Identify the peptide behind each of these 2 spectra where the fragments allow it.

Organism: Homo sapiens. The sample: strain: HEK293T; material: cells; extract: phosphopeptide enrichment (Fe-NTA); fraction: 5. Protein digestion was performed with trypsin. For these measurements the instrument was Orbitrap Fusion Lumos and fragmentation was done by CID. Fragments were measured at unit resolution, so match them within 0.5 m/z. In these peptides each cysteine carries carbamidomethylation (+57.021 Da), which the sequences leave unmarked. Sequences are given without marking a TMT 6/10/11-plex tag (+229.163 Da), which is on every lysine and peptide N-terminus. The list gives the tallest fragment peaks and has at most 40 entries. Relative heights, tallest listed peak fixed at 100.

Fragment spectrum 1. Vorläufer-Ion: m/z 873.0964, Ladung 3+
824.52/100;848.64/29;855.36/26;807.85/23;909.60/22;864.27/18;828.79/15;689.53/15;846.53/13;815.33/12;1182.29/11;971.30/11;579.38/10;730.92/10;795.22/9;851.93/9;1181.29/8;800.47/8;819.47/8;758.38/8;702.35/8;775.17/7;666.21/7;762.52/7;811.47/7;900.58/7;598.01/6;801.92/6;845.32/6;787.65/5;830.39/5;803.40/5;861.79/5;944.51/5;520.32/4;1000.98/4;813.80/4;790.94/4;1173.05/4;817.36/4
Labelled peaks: 520.32 -> y(3) +SGK | 800.47 -> y(5) +S(ph)I | 598.01 -> b(6)²⁺ | 730.92 -> b(8)²⁺ +HE | 795.22 -> b(9)²⁺ +Q | 851.93 -> b(10)²⁺ +N | 909.60 -> b(11)²⁺ +D | 702.35 -> y(5)-H3PO4 | 817.36 -> y(6)-H3PO4 | 971.30 -> y(13)-H3PO4²⁺ | 900.58 -> b(11)-H2O²⁺ | 1000.98 -> b(13)-H3PO4²⁺ | 579.38 -> b(3) or y(8)²⁺
What it could be:
* FSDKEEHEQNDS(ph)ISGK	0.70
* FSDKEEHEQNDSIS(ph)GK	0.30
Same sequence; the site is what is uncertain.
Observed mass: 2616.267 Da

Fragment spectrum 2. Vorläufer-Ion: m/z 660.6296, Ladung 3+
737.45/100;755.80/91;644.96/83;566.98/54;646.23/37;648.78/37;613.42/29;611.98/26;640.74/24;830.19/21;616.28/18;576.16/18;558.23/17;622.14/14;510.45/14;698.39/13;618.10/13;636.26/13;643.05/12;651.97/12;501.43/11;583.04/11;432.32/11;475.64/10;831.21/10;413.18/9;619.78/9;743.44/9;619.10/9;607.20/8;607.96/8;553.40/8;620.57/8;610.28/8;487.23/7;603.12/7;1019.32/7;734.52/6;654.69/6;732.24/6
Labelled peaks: 743.44 -> y(7) | 830.19 -> y(8) +S | 616.28 -> y(12)²⁺ | 487.23 -> b(2) +EQ | 576.16 -> b(8)²⁺ | 619.78 -> b(9)²⁺ +S | 558.23 -> y(6)-H3PO4 | 698.39 -> y(14)-H3PO4²⁺ | 566.98 -> b(8)-H2O²⁺ | 610.28 -> b(9)-H2O²⁺ | 654.69 -> p-H2O³⁺ | 831.21 -> y(8)+i
What it could be:
* EQMMNSSISSGSGS(ph)LR	0.35
* EQMMNSSISSGS(ph)GSLR	0.30
* EQMMNSSISS(ph)GSGSLR	0.15
* EQMMNSSIS(ph)SGSGSLR	0.10
Same sequence; the site is what is uncertain.
Observed mass: 1978.867 Da